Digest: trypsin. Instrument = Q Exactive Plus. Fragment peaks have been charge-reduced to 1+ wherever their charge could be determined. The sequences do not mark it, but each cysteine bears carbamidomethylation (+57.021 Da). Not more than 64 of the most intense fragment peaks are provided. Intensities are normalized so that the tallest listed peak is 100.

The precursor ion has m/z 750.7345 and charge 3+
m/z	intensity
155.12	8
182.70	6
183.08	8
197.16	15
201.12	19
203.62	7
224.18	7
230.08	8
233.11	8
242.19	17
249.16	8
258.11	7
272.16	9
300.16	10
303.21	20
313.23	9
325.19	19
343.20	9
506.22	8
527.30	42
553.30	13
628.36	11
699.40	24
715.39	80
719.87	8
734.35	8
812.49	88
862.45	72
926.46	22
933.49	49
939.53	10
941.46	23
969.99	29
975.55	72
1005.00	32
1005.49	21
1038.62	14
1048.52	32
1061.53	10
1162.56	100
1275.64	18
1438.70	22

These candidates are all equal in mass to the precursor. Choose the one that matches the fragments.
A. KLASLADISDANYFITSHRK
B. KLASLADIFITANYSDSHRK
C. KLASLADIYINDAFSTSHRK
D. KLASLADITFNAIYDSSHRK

Result: C, KLASLADIYINDAFSTSHRK.

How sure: confident
Fragment matches:
1162.56  y10
812.49  b8
715.39  y6
975.55  b9
862.45  y7
933.49  y8
527.30  y4
1005.00  y18++
1048.52  y9
699.40  b7
1438.70  y12
303.21  y2
201.12  int. SL
1275.64  y11
242.19  b2
628.36  y5
300.16  int. LAD
343.20  int. ASLA
272.16  int. LAS
313.23  b3
719.87  y12++
506.22  int. YIND
230.08  int. ND
224.18  b2-H2O